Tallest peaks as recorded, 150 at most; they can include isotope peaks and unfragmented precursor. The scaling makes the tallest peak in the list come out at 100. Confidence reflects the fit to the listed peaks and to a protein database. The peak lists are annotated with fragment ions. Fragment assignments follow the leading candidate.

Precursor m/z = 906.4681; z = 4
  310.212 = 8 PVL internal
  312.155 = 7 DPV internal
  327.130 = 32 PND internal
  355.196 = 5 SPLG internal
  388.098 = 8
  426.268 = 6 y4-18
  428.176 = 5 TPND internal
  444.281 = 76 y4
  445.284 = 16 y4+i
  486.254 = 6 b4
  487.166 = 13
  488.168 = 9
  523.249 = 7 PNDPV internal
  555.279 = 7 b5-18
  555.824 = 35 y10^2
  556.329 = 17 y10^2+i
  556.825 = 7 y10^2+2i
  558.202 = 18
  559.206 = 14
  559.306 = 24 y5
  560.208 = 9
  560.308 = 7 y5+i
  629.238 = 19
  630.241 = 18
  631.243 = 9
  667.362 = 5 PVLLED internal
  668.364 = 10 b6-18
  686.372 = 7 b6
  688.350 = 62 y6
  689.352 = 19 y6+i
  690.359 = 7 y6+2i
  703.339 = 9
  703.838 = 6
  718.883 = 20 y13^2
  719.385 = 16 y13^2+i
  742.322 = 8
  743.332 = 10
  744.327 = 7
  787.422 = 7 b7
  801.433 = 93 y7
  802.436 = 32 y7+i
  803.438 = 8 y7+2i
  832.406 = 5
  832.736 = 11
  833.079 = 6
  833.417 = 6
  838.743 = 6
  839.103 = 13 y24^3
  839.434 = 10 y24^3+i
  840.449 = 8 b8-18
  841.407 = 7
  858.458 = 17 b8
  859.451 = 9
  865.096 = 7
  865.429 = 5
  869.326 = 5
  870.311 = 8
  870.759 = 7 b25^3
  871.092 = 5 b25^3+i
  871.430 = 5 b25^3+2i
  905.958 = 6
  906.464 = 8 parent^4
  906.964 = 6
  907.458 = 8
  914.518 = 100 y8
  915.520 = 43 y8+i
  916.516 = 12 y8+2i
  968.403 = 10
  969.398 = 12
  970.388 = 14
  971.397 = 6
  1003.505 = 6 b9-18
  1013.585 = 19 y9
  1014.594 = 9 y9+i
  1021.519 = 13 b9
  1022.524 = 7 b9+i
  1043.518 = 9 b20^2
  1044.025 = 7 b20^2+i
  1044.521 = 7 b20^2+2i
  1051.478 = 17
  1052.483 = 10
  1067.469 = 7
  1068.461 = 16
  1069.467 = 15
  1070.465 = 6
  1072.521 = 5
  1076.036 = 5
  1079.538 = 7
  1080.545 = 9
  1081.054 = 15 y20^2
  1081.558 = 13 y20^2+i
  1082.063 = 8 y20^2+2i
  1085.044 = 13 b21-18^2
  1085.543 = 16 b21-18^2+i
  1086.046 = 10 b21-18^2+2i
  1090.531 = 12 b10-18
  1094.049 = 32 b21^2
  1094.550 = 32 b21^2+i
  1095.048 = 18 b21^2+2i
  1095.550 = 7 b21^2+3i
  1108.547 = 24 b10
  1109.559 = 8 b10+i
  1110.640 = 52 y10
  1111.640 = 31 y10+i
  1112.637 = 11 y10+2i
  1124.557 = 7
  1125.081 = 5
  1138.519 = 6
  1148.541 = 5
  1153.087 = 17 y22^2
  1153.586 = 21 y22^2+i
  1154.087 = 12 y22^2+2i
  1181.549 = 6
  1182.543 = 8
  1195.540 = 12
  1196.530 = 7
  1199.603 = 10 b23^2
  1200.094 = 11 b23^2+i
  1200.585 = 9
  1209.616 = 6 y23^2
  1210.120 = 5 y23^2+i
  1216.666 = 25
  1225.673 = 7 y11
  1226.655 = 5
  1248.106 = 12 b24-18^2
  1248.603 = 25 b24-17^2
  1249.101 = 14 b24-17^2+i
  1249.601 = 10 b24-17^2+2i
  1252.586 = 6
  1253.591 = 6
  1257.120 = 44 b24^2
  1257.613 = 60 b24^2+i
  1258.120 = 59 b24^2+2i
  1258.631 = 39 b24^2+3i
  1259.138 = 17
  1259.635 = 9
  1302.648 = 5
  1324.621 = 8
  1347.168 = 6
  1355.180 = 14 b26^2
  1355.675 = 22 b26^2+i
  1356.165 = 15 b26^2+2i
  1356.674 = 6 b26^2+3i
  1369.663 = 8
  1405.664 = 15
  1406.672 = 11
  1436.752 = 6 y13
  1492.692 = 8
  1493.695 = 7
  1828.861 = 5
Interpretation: EKDISITAYSPLGSPDRPSATPNDPVLLEDPTVK
Probability correct: 0.99
Mods: none; Monoisotopic mass: 3621.8414 Da; Precursor error: +0.5 ppm; Bond coverage: 19 of 33; Neutral mass: 3621.843 Da; Residues the ladder does not order: E1-I4, S5-I6, G13-S14, P15-A20, P22-N23, P31-K34

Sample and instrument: The sample was prepared from Nezara viridula. The sample: material: salivary glands; sex and stage: mature female; extract: soluble protein extract, trypsin digest. Proteins were proteolysed with trypsin. The instrument was Q Exactive Plus.